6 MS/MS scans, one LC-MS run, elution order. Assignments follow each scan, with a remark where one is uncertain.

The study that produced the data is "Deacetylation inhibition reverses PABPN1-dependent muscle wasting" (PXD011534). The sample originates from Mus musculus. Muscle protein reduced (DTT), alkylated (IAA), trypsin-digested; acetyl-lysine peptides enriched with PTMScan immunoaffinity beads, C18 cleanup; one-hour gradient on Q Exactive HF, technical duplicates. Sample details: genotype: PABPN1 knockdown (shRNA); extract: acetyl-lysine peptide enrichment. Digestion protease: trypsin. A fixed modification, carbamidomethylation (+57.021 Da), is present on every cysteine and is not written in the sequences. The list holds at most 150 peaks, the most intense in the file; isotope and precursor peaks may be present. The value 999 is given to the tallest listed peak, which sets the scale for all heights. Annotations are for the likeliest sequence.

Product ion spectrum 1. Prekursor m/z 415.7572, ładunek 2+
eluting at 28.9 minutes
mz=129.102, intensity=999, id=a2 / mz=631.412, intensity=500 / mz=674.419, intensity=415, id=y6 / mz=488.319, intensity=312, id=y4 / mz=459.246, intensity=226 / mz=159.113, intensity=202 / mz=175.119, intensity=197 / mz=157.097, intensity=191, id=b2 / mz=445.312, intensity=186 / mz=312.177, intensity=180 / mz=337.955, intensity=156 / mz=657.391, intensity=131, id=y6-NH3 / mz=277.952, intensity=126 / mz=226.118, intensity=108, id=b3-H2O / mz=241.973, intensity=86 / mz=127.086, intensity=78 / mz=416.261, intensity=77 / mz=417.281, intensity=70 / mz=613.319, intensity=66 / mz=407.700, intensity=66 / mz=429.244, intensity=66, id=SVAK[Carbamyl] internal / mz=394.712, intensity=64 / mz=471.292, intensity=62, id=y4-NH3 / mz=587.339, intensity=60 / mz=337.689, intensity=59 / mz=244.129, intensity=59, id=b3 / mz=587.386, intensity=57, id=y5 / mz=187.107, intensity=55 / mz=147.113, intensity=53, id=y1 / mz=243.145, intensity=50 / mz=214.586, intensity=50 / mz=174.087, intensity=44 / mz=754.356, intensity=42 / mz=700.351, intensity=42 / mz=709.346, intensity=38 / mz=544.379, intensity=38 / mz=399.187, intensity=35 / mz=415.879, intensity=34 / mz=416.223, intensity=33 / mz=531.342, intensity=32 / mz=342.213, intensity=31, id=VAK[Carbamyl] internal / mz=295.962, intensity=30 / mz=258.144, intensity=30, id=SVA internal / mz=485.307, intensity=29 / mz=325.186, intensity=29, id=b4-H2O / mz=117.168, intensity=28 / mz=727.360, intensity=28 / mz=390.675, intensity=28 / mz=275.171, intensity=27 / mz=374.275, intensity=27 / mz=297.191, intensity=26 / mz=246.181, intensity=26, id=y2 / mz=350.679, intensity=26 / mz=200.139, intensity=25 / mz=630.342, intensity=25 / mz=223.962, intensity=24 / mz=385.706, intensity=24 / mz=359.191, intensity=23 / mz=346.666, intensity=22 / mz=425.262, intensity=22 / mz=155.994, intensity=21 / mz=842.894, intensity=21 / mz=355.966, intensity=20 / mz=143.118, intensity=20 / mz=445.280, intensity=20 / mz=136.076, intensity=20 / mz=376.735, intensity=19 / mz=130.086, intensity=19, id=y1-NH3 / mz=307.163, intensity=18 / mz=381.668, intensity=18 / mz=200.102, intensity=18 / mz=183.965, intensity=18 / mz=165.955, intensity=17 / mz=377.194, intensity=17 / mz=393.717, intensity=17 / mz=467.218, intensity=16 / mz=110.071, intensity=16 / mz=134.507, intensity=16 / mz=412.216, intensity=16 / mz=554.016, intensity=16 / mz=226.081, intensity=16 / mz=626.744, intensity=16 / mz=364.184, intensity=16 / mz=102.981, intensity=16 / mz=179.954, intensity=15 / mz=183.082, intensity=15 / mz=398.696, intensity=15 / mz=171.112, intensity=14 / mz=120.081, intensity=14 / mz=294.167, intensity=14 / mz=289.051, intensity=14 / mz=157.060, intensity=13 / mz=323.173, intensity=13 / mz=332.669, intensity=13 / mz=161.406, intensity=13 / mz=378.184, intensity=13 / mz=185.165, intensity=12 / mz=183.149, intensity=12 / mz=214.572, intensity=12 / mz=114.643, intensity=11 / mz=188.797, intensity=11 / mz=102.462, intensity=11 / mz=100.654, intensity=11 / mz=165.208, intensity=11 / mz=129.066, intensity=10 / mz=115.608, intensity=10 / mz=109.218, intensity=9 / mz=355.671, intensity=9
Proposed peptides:
1. GVSVAK[Carbamyl]VK	fairly confident

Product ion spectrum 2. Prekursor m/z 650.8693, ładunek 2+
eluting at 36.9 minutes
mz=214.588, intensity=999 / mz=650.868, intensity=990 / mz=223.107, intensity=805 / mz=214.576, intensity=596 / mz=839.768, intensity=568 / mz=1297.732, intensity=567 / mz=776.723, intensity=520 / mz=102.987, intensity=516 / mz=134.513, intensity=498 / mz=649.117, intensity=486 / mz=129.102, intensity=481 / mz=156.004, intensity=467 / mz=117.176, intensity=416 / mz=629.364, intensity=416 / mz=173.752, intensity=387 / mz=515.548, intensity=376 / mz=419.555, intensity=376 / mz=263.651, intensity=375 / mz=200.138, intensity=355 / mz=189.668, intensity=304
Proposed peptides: no confident match

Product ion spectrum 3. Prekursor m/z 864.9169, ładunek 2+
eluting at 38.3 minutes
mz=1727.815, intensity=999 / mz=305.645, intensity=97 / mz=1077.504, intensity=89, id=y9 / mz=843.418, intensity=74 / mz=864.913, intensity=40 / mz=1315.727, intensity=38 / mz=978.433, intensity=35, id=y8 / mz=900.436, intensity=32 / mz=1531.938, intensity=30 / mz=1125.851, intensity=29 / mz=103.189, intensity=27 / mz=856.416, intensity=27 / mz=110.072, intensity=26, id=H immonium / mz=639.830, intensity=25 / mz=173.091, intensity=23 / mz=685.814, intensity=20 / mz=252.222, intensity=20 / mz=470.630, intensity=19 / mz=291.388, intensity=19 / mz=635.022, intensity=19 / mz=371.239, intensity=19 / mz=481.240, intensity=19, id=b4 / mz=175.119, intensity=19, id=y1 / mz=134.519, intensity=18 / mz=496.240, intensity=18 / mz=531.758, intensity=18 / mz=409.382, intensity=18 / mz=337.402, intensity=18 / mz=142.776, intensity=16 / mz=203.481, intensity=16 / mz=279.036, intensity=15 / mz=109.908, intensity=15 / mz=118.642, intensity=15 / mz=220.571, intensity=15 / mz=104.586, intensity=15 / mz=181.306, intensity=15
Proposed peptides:
1. ITHEK[Acetyl]VSEESEELR isolated at M+1	leaning

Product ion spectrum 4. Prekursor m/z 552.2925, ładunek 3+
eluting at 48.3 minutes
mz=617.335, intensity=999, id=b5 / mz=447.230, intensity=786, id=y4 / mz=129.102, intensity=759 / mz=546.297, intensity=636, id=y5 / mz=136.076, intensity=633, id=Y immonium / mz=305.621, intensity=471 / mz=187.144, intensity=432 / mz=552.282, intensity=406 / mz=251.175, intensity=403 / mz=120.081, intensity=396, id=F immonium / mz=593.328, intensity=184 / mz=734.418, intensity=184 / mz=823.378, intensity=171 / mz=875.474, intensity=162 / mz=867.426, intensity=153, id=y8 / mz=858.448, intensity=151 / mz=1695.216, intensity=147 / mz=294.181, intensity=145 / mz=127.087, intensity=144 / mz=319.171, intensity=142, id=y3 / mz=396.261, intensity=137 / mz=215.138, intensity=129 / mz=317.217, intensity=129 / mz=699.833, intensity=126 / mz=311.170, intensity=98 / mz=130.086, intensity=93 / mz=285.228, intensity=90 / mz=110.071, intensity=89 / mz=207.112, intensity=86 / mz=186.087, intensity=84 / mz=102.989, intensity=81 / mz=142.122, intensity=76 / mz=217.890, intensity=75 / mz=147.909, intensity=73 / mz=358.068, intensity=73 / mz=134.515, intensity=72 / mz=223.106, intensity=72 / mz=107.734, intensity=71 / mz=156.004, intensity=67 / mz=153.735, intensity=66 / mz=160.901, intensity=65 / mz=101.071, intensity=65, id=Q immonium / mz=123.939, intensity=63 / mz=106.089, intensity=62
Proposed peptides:
1. IFRAEK[Acetyl]SYAVQSGR isolated at M+1	fairly confident

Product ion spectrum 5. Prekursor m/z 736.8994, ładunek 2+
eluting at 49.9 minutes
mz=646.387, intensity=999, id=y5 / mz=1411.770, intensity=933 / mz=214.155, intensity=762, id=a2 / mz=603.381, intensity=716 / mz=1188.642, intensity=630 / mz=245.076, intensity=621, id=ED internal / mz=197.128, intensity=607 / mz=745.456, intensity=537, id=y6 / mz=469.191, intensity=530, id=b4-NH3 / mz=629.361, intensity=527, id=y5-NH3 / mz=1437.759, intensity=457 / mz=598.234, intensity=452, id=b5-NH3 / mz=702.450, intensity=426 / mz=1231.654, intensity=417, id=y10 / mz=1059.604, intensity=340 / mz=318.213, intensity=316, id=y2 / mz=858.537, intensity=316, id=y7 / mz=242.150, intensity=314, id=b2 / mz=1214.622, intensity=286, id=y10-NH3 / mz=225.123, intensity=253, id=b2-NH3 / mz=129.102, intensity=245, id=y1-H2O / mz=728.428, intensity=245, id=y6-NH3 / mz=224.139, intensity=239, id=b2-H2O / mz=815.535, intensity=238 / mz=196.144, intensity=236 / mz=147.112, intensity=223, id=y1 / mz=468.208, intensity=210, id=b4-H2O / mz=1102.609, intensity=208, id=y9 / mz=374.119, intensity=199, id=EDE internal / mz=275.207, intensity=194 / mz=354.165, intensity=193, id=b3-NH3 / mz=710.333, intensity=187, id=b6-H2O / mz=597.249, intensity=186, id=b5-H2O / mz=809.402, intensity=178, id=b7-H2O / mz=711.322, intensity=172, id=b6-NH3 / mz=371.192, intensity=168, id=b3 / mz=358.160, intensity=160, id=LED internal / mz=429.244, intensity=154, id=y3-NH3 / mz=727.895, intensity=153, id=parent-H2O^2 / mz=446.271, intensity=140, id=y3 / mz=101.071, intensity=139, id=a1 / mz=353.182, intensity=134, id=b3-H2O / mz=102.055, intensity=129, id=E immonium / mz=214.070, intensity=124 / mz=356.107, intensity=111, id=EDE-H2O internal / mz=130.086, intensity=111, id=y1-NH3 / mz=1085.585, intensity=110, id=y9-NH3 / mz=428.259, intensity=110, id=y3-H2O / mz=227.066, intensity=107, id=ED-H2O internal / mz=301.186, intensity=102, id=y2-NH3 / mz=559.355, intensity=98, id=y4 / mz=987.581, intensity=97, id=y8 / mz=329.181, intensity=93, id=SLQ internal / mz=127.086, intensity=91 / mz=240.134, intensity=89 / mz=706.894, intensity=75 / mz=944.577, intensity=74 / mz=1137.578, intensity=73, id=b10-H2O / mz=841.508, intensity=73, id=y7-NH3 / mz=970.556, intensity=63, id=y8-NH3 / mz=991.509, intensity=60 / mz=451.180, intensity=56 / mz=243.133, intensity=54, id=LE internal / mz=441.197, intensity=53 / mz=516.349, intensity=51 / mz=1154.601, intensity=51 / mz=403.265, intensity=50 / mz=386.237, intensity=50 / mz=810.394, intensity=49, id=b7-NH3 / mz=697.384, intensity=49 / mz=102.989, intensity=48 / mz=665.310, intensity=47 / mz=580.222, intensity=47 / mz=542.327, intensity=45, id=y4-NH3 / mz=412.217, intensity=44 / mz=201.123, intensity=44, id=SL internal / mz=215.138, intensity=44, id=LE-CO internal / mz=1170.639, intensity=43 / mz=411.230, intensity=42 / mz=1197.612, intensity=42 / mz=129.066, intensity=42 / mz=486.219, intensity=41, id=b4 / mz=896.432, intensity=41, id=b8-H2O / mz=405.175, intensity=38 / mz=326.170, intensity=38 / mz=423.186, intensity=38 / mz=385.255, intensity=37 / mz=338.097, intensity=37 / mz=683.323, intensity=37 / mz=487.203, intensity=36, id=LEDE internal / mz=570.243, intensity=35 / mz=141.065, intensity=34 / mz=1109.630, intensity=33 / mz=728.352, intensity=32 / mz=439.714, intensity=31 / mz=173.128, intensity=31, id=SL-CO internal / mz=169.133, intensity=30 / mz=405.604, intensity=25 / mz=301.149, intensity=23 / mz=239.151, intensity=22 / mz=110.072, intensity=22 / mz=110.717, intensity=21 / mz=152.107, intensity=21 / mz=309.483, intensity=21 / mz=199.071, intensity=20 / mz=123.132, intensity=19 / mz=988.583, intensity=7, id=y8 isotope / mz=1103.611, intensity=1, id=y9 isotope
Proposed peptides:
1. QLEDELVSLQK[Carbamyl]K	fairly confident

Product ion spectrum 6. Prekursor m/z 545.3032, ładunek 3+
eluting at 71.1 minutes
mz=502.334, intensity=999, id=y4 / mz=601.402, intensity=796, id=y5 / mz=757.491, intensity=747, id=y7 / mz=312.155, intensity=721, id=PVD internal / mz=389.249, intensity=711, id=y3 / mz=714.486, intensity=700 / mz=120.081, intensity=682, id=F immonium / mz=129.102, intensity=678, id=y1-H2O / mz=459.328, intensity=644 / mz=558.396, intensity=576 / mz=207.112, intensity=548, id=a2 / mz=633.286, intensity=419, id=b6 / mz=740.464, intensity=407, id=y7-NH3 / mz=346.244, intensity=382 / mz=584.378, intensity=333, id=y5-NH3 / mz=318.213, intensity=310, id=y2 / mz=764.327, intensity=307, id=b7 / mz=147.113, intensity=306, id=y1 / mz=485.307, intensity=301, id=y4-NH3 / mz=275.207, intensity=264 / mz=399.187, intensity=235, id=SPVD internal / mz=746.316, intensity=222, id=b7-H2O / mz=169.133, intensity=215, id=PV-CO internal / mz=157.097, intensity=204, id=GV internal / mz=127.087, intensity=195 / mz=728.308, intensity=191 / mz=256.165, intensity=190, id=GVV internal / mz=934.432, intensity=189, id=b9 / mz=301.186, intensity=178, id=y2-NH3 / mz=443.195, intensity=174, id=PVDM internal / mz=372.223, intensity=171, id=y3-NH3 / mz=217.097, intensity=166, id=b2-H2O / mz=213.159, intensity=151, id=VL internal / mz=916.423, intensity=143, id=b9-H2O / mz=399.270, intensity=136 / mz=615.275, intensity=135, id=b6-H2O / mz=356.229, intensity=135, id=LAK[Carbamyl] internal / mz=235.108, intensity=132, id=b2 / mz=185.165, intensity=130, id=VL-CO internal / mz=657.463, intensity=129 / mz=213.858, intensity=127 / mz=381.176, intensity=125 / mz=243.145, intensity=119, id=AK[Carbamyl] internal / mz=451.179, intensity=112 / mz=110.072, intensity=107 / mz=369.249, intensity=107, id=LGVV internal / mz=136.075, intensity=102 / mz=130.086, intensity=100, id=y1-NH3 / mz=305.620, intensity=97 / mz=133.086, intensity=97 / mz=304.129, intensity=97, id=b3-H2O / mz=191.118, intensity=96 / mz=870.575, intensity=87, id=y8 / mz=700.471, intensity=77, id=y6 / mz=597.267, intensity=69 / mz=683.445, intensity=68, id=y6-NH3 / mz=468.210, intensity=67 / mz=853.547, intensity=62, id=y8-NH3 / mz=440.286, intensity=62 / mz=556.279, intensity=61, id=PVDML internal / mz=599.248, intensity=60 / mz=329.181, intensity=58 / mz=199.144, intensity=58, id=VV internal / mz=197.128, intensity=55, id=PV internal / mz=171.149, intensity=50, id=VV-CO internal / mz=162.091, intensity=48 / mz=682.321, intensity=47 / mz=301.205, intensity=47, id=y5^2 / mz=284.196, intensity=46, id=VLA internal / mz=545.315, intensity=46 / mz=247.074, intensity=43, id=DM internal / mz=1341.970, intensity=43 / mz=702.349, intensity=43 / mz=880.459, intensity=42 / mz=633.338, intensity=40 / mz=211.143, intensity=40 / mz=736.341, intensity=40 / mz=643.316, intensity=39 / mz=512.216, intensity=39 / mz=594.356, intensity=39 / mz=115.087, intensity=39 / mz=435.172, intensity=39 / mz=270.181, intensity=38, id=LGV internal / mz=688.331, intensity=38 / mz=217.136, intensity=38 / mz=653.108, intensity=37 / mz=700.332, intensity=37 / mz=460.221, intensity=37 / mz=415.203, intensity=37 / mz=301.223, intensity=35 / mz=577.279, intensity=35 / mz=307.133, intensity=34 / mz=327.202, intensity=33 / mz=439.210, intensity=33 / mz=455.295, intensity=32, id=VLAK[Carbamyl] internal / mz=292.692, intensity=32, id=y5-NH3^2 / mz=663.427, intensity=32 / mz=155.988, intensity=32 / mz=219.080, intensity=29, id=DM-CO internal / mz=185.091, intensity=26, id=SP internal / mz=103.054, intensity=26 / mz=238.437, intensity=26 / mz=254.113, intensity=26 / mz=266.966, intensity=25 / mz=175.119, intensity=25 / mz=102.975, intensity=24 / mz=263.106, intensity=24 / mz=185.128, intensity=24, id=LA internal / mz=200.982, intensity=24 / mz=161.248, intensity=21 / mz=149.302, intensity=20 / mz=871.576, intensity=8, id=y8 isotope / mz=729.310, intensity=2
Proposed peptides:
1. FSSPVDMLGVVLAK[Carbamyl]K	fairly confident